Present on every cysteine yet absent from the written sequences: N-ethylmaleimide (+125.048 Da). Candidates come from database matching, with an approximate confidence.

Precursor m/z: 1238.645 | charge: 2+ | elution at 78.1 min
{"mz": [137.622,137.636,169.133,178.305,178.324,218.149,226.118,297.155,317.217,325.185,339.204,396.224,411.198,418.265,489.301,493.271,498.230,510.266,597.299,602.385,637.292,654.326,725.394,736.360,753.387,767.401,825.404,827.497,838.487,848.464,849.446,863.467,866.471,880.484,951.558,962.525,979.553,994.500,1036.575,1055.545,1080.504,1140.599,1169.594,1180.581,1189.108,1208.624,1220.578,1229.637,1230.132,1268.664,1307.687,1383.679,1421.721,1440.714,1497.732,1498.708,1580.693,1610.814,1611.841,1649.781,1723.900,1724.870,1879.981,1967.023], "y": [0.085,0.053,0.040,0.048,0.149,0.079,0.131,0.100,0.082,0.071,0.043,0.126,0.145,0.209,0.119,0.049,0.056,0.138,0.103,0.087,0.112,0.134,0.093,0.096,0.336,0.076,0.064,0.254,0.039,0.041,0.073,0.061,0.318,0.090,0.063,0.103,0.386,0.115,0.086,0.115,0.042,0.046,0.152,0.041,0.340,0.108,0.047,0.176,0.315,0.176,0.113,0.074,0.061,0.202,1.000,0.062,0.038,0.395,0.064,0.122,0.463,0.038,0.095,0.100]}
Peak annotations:
y2+ +AK: 218.149
y3+ +V: 317.217
y4+ +T: 418.265
y5+ +A: 489.301
y6+ +L: 602.385
y8+ +PQ: 827.497
y9+ +C: 1055.545
y10+ +N: 1169.594
y11+ +V: 1268.664
y12+ +D: 1383.679
y13+ +G: 1440.714
y14+ +G: 1497.732
y15+ +L: 1610.814
y16+ +L: 1723.900
y18+ +GV: 1879.981
y19+ +S: 1967.023
y23++: 1189.108
b3+ +VPQ: 325.185
b4+ +A: 396.224
b5+ +N: 510.266
b6+ +S: 597.299
b8+ +GV: 753.387
b9+ +L: 866.471
b10+ +L: 979.553
b11+ +G: 1036.575
b13+ +GD: 1208.624
b14+ +V: 1307.687
b15+ +N: 1421.721
b16+ +C: 1649.781
b7-NH3+: 637.292
b8-NH3+: 736.360
b9-H2O+: 848.464
b9-NH3+: 849.446
b10-NH3+: 962.525
a2+: 169.133
a8+: 725.394
a10+: 951.558
p-H2O++: 1229.637
p-NH3++: 1230.132
internal PQ: 226.118
internal PQA: 297.155
internal PQL: 339.204
internal PQAN: 411.198
internal PQANS: 498.230
Possible peptides:
1) VPQANSGVLLGGDVNCPQLATVAK (confidence 99%)
PTMs: only the fixed ones
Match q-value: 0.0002

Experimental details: The study's record names Yarrowia lipolytica and Rhodotorula toruloides. Recorded for this sample: strain: IFO0880; material: cells; method: label-free data-dependent acquisition, Orbitrap Fusion Lumos. Proteins were digested with trypsin. Note that fragmentation was by HCD.